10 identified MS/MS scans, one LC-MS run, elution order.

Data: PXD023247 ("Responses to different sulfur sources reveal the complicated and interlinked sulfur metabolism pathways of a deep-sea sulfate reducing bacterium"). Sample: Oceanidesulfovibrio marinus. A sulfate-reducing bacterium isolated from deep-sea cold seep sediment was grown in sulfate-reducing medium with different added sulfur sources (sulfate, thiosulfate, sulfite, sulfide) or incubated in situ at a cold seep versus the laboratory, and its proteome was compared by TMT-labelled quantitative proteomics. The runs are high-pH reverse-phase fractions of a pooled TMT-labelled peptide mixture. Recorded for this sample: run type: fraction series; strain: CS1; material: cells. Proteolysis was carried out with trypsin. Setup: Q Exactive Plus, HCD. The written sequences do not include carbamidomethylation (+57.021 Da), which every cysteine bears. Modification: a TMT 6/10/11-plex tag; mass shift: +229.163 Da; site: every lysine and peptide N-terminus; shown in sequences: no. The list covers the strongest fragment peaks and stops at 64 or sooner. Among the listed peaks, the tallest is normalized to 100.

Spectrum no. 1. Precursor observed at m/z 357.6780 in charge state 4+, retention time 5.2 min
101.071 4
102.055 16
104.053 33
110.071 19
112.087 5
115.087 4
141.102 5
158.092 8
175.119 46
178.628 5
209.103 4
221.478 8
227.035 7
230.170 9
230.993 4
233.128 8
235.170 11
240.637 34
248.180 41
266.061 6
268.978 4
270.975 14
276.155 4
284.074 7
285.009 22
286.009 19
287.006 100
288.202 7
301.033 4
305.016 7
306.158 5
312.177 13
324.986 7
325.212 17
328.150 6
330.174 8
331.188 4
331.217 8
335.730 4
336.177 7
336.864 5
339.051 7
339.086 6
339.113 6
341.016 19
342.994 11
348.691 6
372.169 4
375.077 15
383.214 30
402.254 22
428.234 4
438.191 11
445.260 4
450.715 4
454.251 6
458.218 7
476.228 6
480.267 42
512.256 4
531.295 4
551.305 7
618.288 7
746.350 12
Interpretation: MGASEGDAPAHR
Conf.: probable, 90%
Mods: only the fixed ones; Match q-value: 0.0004; Stretches of unproven order: M1-D7
Peaks accounted for: 175.119 is y_1, 312.177 is y_2, 383.214 is y_3, 480.267 is y_4, 240.637 is y_4++, 551.305 is y_5, 276.155 is y_5++, 158.092 is y_1-NH3, 618.288 is b_11-H2O++, 306.158 is internal PAH, 102.055 is imm(E), 104.053 is imm(M), 110.071 is imm(H), 112.087 is imm(R-NH3), 230.170 is cleaved tag

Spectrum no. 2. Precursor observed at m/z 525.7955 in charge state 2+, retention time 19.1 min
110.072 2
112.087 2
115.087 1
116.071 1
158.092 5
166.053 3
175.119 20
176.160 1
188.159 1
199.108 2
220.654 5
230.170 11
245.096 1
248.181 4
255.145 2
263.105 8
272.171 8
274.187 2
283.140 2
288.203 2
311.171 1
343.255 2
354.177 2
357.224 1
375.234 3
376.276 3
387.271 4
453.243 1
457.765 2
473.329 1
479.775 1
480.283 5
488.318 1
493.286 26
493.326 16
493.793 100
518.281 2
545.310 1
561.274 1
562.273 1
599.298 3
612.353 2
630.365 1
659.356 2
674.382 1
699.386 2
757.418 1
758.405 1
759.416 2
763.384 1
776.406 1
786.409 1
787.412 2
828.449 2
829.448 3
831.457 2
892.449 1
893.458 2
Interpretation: M[Oxidation]AVESIR
Conf.: probable, 90%
Mods: oxidation on M1; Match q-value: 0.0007; Stretches of unproven order: A2-E4
Peaks accounted for: 175.119 is y_1, 288.203 is y_2, 375.234 is y_3, 674.382 is y_6, 763.384 is b_5, 158.092 is y_1-NH3, 357.224 is y_3-H2O, 612.353 is b_4-CH4SO, 699.386 is b_5-CH4SO, 493.793 is precursor-CH4SO++, 112.087 is imm(R-NH3), 230.170 is cleaved tag

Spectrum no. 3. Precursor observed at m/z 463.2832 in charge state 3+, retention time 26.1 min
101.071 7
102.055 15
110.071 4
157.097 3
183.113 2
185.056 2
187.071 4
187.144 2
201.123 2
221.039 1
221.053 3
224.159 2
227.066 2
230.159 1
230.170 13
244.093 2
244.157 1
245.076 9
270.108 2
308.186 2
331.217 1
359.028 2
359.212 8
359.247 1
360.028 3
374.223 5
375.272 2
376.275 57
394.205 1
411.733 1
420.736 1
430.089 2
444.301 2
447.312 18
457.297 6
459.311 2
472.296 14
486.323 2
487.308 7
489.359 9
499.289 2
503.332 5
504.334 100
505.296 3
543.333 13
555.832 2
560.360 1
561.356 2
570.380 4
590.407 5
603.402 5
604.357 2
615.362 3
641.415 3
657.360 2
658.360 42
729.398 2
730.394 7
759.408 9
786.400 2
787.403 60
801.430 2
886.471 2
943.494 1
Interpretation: NLIAADGQK
Conf.: confident, 98%
Mods: only the fixed ones; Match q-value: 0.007; Stretches of unproven order: N1-L2, A5-D6
Peaks accounted for: 376.275 is y_1, 504.334 is y_2, 561.356 is y_3, 457.297 is b_2, 570.380 is b_3, 641.415 is b_4, 359.247 is y_1-NH3, 486.323 is y_2-H2O, 487.308 is y_2-NH3, 244.157 is y_2-NH3++, 730.394 is y_5-NH3, 801.430 is y_6-NH3, 187.071 is internal AD, 244.093 is internal ADG, 101.071 is imm(Q), 230.170 is cleaved tag

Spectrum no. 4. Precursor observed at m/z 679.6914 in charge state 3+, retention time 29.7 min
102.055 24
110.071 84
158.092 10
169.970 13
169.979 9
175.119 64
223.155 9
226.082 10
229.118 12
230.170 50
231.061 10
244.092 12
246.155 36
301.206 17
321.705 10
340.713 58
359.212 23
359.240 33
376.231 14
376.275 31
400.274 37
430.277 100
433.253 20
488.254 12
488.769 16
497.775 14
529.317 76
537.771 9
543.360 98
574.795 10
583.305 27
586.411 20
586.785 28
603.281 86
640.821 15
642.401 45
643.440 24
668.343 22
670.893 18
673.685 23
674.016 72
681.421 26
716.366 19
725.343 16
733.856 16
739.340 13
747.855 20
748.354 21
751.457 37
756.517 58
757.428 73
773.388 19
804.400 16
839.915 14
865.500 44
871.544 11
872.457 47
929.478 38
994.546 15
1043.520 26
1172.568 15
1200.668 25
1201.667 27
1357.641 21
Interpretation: AVELDDGNENAHLALAR
Conf.: confident, 99%
Mods: only the fixed ones; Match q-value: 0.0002; Stretches of unproven order: none
Peaks accounted for: 175.119 is y_1, 246.155 is y_2, 359.240 is y_3, 430.277 is y_4, 543.360 is y_5, 340.713 is y_6++, 751.457 is y_7, 376.231 is y_7++, 865.500 is y_8, 433.253 is y_8++, 994.546 is y_9, 497.775 is y_9++, 583.305 is y_11++, 640.821 is y_12++, 301.206 is b_1, 400.274 is b_2, 529.317 is b_3, 642.401 is b_4, 757.428 is b_5, 872.457 is b_6, 929.478 is b_7, 1043.520 is b_8, 1172.568 is b_9, 1357.641 is b_11, 747.855 is b_12++, 804.400 is b_13++, 839.915 is b_14++, 158.092 is y_1-NH3, 488.769 is y_9-H2O++, 574.795 is y_11-NH3++, 739.340 is b_12-NH3++, 673.685 is precursor-H2O+++, 674.016 is precursor-NH3+++, 226.082 is internal NE-H2O, 229.118 is internal VE, 231.061 is internal DD, 244.092 is internal NE, 102.055 is imm(E), 110.071 is imm(H), 230.170 is cleaved tag, 748.354 is b_12++ 13C
Looks chimeric with: EEDLGPIK (2+, m/z 679.90): 376.275 is y_1, 488.254 is b_2, 586.411 is y_3, 603.281 is b_3, 716.366 is b_4, 756.517 is y_5, 773.388 is b_5, 871.544 is y_6

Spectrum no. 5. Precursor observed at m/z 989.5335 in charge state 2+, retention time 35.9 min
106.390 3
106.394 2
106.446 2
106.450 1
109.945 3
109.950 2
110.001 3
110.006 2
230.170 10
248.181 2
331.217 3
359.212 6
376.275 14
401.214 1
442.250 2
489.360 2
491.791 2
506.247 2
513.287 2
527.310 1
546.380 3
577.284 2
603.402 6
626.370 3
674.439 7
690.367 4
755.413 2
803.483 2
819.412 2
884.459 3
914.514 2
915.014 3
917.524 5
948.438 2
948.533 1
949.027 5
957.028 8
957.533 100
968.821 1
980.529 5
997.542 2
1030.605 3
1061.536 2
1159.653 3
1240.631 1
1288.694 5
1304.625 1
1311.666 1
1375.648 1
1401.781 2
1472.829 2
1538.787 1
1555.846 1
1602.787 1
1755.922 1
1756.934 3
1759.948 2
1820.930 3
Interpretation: EM[Oxidation]AIEEINEAGGIK
Conf.: confident, 99%
Mods: oxidation on M2; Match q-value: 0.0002; Stretches of unproven order: none
Peaks accounted for: 376.275 is y_1, 489.360 is y_2, 546.380 is y_3, 603.402 is y_4, 674.439 is y_5, 803.483 is y_6, 917.524 is y_7, 1030.605 is y_8, 1159.653 is y_9, 1288.694 is y_10, 1401.781 is y_11, 359.212 is b_1, 506.247 is b_2, 577.284 is b_3, 690.367 is b_4, 819.412 is b_5, 1061.536 is b_7, 1304.625 is b_9, 1375.648 is b_10, 1602.787 is b_13, 1555.846 is y_13-CH4SO, 442.250 is b_2-CH4SO, 513.287 is b_3-CH4SO, 626.370 is b_4-CH4SO, 755.413 is b_5-CH4SO, 884.459 is b_6-CH4SO, 997.542 is b_7-CH4SO, 1240.631 is b_9-CH4SO, 1311.666 is b_10-CH4SO, 1538.787 is b_13-CH4SO, 331.217 is a_1, 957.533 is precursor-CH4SO++, 980.529 is precursor-H2O++, 230.170 is cleaved tag

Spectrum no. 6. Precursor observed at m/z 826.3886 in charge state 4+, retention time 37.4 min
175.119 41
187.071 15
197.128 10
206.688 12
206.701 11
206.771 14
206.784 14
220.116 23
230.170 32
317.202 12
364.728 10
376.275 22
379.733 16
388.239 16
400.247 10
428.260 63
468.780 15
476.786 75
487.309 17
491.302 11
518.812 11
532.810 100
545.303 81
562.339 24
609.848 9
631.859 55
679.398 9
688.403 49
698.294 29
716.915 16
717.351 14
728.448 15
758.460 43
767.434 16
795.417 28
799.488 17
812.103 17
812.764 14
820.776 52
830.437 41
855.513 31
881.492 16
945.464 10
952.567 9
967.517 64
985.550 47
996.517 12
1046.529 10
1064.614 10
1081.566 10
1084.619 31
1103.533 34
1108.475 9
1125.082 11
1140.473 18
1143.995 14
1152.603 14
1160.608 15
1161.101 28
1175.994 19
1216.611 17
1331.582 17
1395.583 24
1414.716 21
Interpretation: SM[Oxidation]TGGQGTFAM[Oxidation]EFDHYEEAPPPVADK
Conf.: probable, 90%
Mods: oxidation on M2 and oxidation on M11; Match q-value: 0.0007; Stretches of unproven order: M2-E18, P22-V23
Peaks accounted for: 376.275 is y_1, 491.302 is y_2, 562.339 is y_3, 758.460 is y_5, 379.733 is y_5++, 855.513 is y_6, 428.260 is y_6++, 952.567 is y_7, 476.786 is y_7++, 317.202 is b_1, 1140.473 is b_18++, 1175.994 is b_19++, 230.170 is cleaved tag
Looks chimeric with: LTNLGAGEVPNCVTNM[Oxidation]QMER (3+, m/z 827.07): 175.119 is y_1, 728.448 is b_5, 799.488 is b_6, 985.550 is b_8, 1084.619 is b_9, 1395.583 is y_11

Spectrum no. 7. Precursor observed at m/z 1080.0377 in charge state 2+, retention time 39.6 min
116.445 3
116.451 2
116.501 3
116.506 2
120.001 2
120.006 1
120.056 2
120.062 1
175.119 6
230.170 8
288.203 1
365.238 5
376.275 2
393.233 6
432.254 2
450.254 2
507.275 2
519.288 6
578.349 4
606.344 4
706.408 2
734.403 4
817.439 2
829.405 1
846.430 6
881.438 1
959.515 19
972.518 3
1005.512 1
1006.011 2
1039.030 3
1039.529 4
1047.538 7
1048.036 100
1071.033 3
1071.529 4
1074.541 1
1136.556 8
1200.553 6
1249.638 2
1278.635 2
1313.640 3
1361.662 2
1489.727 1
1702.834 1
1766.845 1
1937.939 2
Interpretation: YGGVQM[Oxidation]GFDLPTESGSLR
Conf.: confident, 99%
Mods: oxidation on M6; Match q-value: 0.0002; Stretches of unproven order: G7-F8, P11-E13, G15-S16
Peaks accounted for: 175.119 is y_1, 288.203 is y_2, 432.254 is y_4, 519.288 is y_5, 846.430 is y_8, 959.515 is y_9, 1074.541 is y_10, 1278.635 is y_12, 1766.845 is y_17, 393.233 is b_1, 450.254 is b_2, 507.275 is b_3, 606.344 is b_4, 734.403 is b_5, 881.438 is b_6, 1200.553 is b_9, 1313.640 is b_10, 829.405 is y_8-NH3, 1361.662 is y_13-CH4SO, 1489.727 is y_14-CH4SO, 1702.834 is y_17-CH4SO, 817.439 is b_6-CH4SO, 1136.556 is b_9-CH4SO, 1249.638 is b_10-CH4SO, 365.238 is a_1, 578.349 is a_4, 706.408 is a_5, 1048.036 is precursor-CH4SO++, 1071.033 is precursor-H2O++, 1071.529 is precursor-NH3++, 230.170 is cleaved tag

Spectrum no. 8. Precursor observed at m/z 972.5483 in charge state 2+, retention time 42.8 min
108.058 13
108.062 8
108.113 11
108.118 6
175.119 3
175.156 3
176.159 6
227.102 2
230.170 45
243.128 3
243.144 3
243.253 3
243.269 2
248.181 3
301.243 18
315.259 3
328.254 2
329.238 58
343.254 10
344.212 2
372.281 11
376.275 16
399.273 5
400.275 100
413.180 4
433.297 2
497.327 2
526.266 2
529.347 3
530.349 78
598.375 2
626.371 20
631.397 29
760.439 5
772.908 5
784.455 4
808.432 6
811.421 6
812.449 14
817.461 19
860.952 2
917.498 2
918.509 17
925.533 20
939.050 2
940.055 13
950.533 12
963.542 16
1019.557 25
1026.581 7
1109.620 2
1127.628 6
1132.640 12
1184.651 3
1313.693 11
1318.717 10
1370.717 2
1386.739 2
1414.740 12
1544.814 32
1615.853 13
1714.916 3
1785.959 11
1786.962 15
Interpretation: VAPEWLTTGETPGK
Conf.: confident, 99%
Mods: only the fixed ones; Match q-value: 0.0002; Stretches of unproven order: none
Peaks accounted for: 376.275 is y_1, 433.297 is y_2, 530.349 is y_3, 631.397 is y_4, 760.439 is y_5, 817.461 is y_6, 918.509 is y_7, 1019.557 is y_8, 1132.640 is y_9, 1318.717 is y_10, 1544.814 is y_12, 772.908 is y_12++, 1615.853 is y_13, 808.432 is y_13++, 329.238 is b_1, 400.275 is b_2, 497.327 is b_3, 626.371 is b_4, 812.449 is b_5, 925.533 is b_6, 1026.581 is b_7, 1127.628 is b_8, 1184.651 is b_9, 1313.693 is b_10, 1414.740 is b_11, 1109.620 is b_8-H2O, 301.243 is a_1, 372.281 is a_2, 598.375 is a_4, 784.455 is a_5, 1386.739 is a_11, 963.542 is precursor-H2O++, 227.102 is internal PE, 413.180 is internal PEW, 526.266 is internal PEWL, 230.170 is cleaved tag

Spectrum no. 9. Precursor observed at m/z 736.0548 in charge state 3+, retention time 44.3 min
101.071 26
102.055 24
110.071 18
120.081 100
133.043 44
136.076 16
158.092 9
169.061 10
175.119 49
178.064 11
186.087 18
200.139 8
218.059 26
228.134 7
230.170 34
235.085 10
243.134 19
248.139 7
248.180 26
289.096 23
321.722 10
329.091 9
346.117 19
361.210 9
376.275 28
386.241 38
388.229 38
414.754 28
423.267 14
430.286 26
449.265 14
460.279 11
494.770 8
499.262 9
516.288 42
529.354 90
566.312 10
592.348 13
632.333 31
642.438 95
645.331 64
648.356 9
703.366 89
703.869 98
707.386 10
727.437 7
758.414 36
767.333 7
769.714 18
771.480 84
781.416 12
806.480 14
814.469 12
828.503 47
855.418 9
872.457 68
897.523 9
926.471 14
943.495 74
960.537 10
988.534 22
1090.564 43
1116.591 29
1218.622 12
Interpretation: SIVLEGCQFANLEQGGVR
Conf.: confident, 99%
Mods: only the fixed ones; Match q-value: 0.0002; Stretches of unproven order: S1-I2, G15-V17
Peaks accounted for: 175.119 is y_1, 388.229 is y_4, 516.288 is y_5, 645.331 is y_6, 758.414 is y_7, 872.457 is y_8, 943.495 is y_9, 1090.564 is y_10, 1218.622 is y_11, 430.286 is b_2, 529.354 is b_3, 642.438 is b_4, 771.480 is b_5, 828.503 is b_6, 988.534 is b_7, 1116.591 is b_8, 158.092 is y_1-NH3, 499.262 is y_5-NH3, 926.471 is y_9-NH3, 960.537 is a_7, 186.087 is internal AN, 200.139 is internal NL-CO, 218.059 is internal GC, 228.134 is internal NL, 243.134 is internal LE, 289.096 is internal CQ, 346.117 is internal GCQ, 101.071 is imm(Q), 102.055 is imm(E), 120.081 is imm(F), 133.043 is imm(C(cam)), 230.170 is cleaved tag

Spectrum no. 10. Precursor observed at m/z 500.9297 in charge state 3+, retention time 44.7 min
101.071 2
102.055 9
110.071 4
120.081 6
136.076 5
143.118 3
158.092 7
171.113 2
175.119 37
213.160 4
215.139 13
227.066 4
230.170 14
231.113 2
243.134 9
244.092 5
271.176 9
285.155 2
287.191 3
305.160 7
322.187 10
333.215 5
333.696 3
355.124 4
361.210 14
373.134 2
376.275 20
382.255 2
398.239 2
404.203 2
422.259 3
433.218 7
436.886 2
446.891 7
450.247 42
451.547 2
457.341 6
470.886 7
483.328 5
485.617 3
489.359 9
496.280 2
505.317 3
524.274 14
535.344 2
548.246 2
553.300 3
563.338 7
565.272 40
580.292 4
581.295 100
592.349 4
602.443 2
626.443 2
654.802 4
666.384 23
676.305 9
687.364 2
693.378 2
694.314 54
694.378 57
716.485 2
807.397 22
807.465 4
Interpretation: MYGILEDQFR
Conf.: confident, 99%
Mods: only the fixed ones; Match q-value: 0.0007; Stretches of unproven order: none
Peaks accounted for: 175.119 is y_1, 322.187 is y_2, 450.247 is y_3, 565.272 is y_4, 694.314 is y_5, 807.397 is y_6, 404.203 is y_6++, 361.210 is b_1, 524.274 is b_2, 581.295 is b_3, 694.378 is b_4, 807.465 is b_5, 158.092 is y_1-NH3, 305.160 is y_2-NH3, 433.218 is y_3-NH3, 548.246 is y_4-NH3, 676.305 is y_5-H2O, 333.215 is a_1, 496.280 is a_2, 553.300 is a_3, 666.384 is a_4, 143.118 is internal GI-CO, 171.113 is internal GI, 215.139 is internal LE-CO, 243.134 is internal LE, 244.092 is internal DQ, 355.124 is internal EDQ-H2O, 373.134 is internal EDQ, 101.071 is imm(Q), 102.055 is imm(E), 120.081 is imm(F), 136.076 is imm(Y), 230.170 is cleaved tag